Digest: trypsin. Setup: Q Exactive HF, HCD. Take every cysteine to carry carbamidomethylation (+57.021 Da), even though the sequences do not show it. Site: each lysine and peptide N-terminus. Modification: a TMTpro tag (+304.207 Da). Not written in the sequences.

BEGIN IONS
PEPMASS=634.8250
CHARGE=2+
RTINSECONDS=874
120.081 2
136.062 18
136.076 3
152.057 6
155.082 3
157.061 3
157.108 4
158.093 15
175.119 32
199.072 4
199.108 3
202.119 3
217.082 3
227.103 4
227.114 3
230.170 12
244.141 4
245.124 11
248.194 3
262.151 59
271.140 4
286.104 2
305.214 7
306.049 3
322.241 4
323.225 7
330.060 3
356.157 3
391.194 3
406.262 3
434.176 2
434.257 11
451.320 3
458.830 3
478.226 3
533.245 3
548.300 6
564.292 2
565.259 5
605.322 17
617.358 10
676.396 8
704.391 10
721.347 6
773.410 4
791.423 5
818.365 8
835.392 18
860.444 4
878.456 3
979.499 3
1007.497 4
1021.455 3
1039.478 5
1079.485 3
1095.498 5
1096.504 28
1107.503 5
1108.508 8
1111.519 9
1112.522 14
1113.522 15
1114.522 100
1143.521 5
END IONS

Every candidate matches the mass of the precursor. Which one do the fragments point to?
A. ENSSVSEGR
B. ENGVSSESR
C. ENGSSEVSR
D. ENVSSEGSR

It is B, ENGVSSESR. Matched b and y ions by option: 5 for A, 14 for B, 8 for C and 7 for D.

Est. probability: 0.99
Fragment annotation: y1-H2O = 157.11 | y1-NH3 = 158.09 | y1 = 175.12 | int(SE-H2O) = 199.07 | int(SE) = 217.08 | y2-H2O = 244.14 | y2-NH3 = 245.12 | y2 = 262.15 | int(NGV) = 271.14 | cleaved tag = 305.21 | y3 = 391.19 | a1 = 406.26 | b1 = 434.26 | y4 = 478.23 | b2 = 548.30 | y5 = 565.26 | b3 = 605.32 | a4 = 676.40 | b4 = 704.39 | y7 = 721.35 | b5-H2O = 773.41 | b5 = 791.42 | y8-NH3 = 818.37 | y8 = 835.39 | b6-H2O = 860.44 | b6 = 878.46 | a7 = 979.50 | b7 = 1007.50